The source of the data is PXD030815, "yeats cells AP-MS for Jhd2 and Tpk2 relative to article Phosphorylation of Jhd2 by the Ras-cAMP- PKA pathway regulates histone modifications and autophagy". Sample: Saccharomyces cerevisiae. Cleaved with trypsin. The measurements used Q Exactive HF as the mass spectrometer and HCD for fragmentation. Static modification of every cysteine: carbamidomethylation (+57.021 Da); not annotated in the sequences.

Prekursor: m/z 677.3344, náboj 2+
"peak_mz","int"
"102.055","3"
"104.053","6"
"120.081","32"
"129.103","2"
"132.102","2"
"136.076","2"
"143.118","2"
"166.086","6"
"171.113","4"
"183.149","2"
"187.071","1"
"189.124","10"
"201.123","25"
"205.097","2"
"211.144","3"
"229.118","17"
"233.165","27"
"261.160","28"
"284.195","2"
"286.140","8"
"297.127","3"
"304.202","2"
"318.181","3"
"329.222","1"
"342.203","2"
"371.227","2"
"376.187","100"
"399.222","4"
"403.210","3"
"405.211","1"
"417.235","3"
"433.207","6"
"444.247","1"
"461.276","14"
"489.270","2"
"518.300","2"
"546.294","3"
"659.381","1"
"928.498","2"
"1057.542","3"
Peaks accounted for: no assignments
Candidates, best first: unassigned
Precursor neutral mass: 1352.654 Da